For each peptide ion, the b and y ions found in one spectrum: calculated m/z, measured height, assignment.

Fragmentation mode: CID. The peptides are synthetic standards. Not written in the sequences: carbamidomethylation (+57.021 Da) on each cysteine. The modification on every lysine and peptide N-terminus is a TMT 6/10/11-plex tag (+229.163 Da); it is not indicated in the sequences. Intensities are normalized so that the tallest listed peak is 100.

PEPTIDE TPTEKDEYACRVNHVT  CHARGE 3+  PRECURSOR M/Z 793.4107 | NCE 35
-----
(331.218, 17) (b1)
(508.313, 4) (b5^2)
(529.318, 4) (b3)
(565.827, 63) (b6^2)
(630.348, 28) (b7^2)
(658.361, 9) (b4)
(682.307, 2) (y11^2)
(711.879, 100) (b8^2)
(725.405, 7) (y6)
(747.398, 39) (b9^2)
(827.413, 4) (b10^2)
(860.936, 13) (y12^2)
(885.436, 7) (y7)
(905.464, 9) (b11^2)
(925.457, 4) (y13^2)
(954.998, 6) (b12^2)
(956.473, 9) (y8)
(975.981, 4) (y14^2)
(1012.020, 20) (b13^2)
(1015.619, 17) (b5)
(1024.507, 70) (y15^2)
(1080.549, 30) (b14^2)
(1119.536, 11) (y9)
(1130.646, 6) (b6)
(1248.579, 22) (y10)
-----

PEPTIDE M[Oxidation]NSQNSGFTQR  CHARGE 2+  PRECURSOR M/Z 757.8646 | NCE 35
-----
(303.178, 20) (y2)
(377.206, 35) (b1)
(404.225, 50) (y3)
(405.199, 20) (y7^2)
(491.249, 35) (b2)
(512.744, 5) (y9^2)
(551.294, 40) (y4)
(569.765, 10) (y10^2)
(578.281, 10) (b3)
(608.315, 65) (y5)
(695.347, 95) (y6)
(706.339, 45) (b4)
(809.390, 50) (y7)
(820.382, 20) (b5)
(907.414, 45) (b6)
(937.449, 35) (y8)
(964.436, 20) (b7)
(1024.481, 65) (y9)
(1111.504, 60) (b8)
(1138.524, 100) (y10)
(1212.552, 30) (b9)
(1340.610, 80) (b10)
-----

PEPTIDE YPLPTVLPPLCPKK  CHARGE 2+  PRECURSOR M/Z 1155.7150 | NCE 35
-----
(376.276, 4) (y1)
(393.234, 8) (b1)
(490.286, 4) (b2)
(603.370, 15) (b3)
(649.407, 8) (y7^2)
(705.949, 3) (y8^2)
(733.534, 1) (y2)
(755.483, 3) (y9^2)
(801.471, 6) (b5)
(806.007, 1) (y10^2)
(830.586, 12) (y3)
(854.533, 9) (y11^2)
(900.539, 19) (b6)
(911.075, 7) (y12^2)
(959.602, 17) (y13^2)
(968.081, 5) (b13^2)
(990.617, 7) (y4)
(1013.623, 54) (b7)
(1103.701, 3) (y5)
(1110.676, 4) (b8)
(1200.754, 8) (y6)
(1297.807, 100) (y7)
(1320.813, 2) (b10)
(1410.891, 19) (y8)
(1480.844, 5) (b11)
(1509.959, 2) (y9)
(1708.060, 25) (y11)
(1918.196, 17) (y13)
(1935.154, 3) (b13)
-----

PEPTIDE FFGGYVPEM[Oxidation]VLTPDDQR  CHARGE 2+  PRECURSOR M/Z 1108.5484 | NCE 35
-----
(377.239, 12) (b1)
(418.204, 12) (y3)
(524.307, 6) (b2)
(581.328, 6) (b3)
(630.284, 31) (y5)
(638.350, 12) (b4)
(731.332, 19) (y6)
(801.413, 56) (b5)
(844.416, 6) (y7)
(900.482, 100) (b6)
(1090.520, 25) (y9)
(1126.577, 12) (b8)
(1316.615, 56) (y11)
(1415.683, 6) (y12)
(1485.765, 6) (b11)
(1586.813, 12) (b12)
(1913.919, 19) (b15)
-----

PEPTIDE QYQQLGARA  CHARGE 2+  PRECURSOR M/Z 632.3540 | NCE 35
-----
(358.229, 17) (b1)
(372.212, 4) (y7^2)
(374.215, 9) (y4)
(453.743, 4) (y8^2)
(487.299, 13) (y5)
(521.292, 26) (b2)
(587.830, 100) (b8^2)
(615.357, 65) (y6)
(649.351, 35) (b3)
(743.416, 17) (y7)
(777.409, 61) (b4)
(890.493, 52) (b5)
(906.479, 13) (y8)
(947.515, 22) (b6)
(1018.552, 22) (b7)
-----

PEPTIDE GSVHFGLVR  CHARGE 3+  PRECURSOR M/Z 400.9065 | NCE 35
-----
(175.119, 11) (y1)
(274.187, 5) (y2)
(287.192, 5) (b1)
(296.184, 6) (y5^2)
(305.679, 100) (b4^2)
(364.714, 17) (y6^2)
(374.224, 6) (b2)
(379.213, 28) (b5^2)
(387.271, 10) (y3)
(407.724, 6) (b6^2)
(414.248, 1) (y7^2)
(444.293, 58) (y4)
(457.764, 1) (y8^2)
(464.266, 12) (b7^2)
(473.292, 80) (b3)
(513.800, 7) (b8^2)
(591.361, 77) (y5)
(610.351, 13) (b4)
-----

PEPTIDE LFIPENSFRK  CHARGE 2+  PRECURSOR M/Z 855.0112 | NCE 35
-----
(343.254, 22) (b1)
(376.276, 10) (y1)
(440.764, 3) (y5^2)
(490.323, 58) (b2)
(532.377, 2) (y2)
(553.811, 8) (y7^2)
(603.407, 53) (b3)
(610.353, 4) (y8^2)
(667.377, 8) (b9^2)
(679.445, 2) (y3)
(683.888, 6) (y9^2)
(700.460, 1) (b4)
(766.477, 3) (y4)
(829.502, 10) (b5)
(880.520, 16) (y5)
(943.545, 2) (b6)
(1009.563, 3) (y6)
(1030.577, 1) (b7)
(1106.616, 100) (y7)
(1177.646, 1) (b8)
(1219.700, 16) (y8)
(1333.747, 9) (b9)
(1366.768, 22) (y9)
-----

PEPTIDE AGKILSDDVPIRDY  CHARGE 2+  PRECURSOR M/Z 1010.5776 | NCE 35
-----
(301.207, 4) (b1)
(572.361, 3) (b7^2)
(629.874, 6) (b8^2)
(663.346, 14) (y5)
(679.408, 6) (b9^2)
(715.487, 11) (b3)
(727.935, 3) (b10^2)
(762.414, 68) (y6)
(784.477, 3) (b11^2)
(828.571, 35) (b4)
(831.967, 2) (y12^2)
(860.478, 6) (y13^2)
(862.527, 8) (b12^2)
(877.441, 26) (y7)
(920.041, 100) (b13^2)
(941.655, 7) (b5)
(992.468, 4) (y8)
(1028.687, 3) (b6)
(1079.500, 3) (y9)
(1143.714, 37) (b7)
(1192.584, 2) (y10)
(1258.741, 66) (b8)
(1305.668, 3) (y11)
(1357.809, 11) (b9)
(1567.946, 1) (b11)
(1719.948, 1) (y13)
-----

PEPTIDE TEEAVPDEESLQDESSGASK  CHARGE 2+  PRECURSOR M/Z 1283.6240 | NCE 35
-----
(376.276, 13) (y1)
(460.260, 16) (b2)
(463.308, 3) (y2)
(589.303, 48) (b3)
(591.366, 3) (y4)
(660.340, 74) (b4)
(678.398, 10) (y5)
(759.409, 100) (b5)
(765.430, 13) (y6)
(894.473, 52) (y7)
(953.958, 6) (y16^2)
(971.488, 35) (b7)
(1009.500, 16) (y8)
(1100.531, 10) (b8)
(1137.558, 6) (y9)
(1229.573, 10) (b9)
(1250.643, 19) (y10)
(1316.605, 3) (b10)
(1337.675, 13) (y11)
(1429.690, 3) (b11)
(1466.717, 6) (y12)
(1557.748, 10) (b12)
(1595.760, 19) (y13)
(1672.775, 23) (b13)
(1801.818, 6) (b14)
(1807.839, 77) (y15)
(1906.908, 6) (y16)
(1977.945, 6) (y17)
-----

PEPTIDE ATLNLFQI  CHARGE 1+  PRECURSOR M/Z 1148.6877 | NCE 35
-----
(402.255, 7) (b2)
(515.339, 13) (b3)
(629.382, 46) (b4)
(742.466, 68) (b5)
(848.488, 2) (y7)
(889.534, 83) (b6)
(1017.593, 100) (b7)
-----

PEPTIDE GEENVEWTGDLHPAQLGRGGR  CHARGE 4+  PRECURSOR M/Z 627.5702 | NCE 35
-----
(248.481, 2) (y7^3)
(350.197, 2) (y10^3)
(387.892, 5) (y11^3)
(416.234, 3) (b2)
(426.234, 3) (y12^3)
(445.263, 6) (y4)
(456.262, 29) (y9^2)
(478.924, 19) (y14^3)
(524.792, 23) (y10^2)
(540.950, 52) (y15^3)
(545.277, 8) (b3)
(581.334, 12) (y11^2)
(583.964, 13) (y16^3)
(615.369, 8) (y6)
(616.987, 14) (y17^3)
(638.847, 14) (y12^2)
(659.320, 38) (b4)
(667.358, 100) (y13^2)
(698.016, 1) (y19^3)
(717.882, 75) (y14^2)
(740.373, 2) (b18^3)
(741.030, 1) (y20^3)
(743.427, 2) (y7)
(758.388, 26) (b5)
(759.380, 12) (b19^3)
(778.387, 1) (b20^3)
(798.878, 8) (b12^2)
(810.921, 83) (y15^2)
(875.443, 34) (y16^2)
(887.431, 42) (b6)
(1046.520, 2) (y19^2)
(1073.510, 5) (b7)
(1174.558, 1) (b8)
(1346.606, 2) (b10)
-----